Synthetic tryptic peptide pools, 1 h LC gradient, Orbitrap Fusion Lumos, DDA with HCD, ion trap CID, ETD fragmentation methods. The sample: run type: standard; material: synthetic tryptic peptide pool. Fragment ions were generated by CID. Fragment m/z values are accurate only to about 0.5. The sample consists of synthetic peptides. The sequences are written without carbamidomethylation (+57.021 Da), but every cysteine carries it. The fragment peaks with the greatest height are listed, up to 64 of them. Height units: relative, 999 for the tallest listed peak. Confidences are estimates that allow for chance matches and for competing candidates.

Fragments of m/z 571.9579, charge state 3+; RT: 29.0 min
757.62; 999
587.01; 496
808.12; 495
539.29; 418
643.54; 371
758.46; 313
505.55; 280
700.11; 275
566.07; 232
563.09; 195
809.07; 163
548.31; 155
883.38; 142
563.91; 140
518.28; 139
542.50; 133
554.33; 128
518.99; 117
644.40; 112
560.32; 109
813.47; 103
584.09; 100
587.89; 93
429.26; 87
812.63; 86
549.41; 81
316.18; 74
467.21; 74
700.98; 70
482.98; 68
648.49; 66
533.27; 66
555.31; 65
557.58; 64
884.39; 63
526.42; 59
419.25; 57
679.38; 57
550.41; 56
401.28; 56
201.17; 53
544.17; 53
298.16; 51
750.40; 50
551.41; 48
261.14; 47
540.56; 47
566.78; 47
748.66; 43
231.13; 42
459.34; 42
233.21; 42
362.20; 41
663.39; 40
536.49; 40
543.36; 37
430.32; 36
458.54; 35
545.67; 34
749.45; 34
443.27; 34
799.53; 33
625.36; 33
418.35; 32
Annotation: 419.25 [y3 +FPR], 548.31 [y4 +E], 663.39 [y5 +D], 750.40 [y6 +S], 518.28 [y8++ +RE], 587.01 [y9++ +H], 643.54 [y10++ +I], 700.11 [y11++ +L], 757.62 [y12++ +D], 505.55 [y12+++], 808.12 [y13++ +T], 539.29 [y13+++], 201.17 [b2 +VT], 316.18 [b3 +D], 429.26 [b4 +L], 542.50 [b5 +I], 679.38 [b6 +H], 418.35 [b7++ +R], 482.98 [b8++ +E], 526.42 [b9++ +S], 584.09 [b10++ +D], 648.49 [b11++ +E], 298.16 [b3-H2O], 566.07 [precursor-H2O+++], 543.36 [b5 isotope]
Interpretation: VTDLIHRESDEFPR
Probability: 99%
Mods: none | Molecular formula: C74H116N22O25 | Precursor error: +2.1 ppm | Precursor neutral mass: 1712.852 Da | Order taken from the database: F12-R14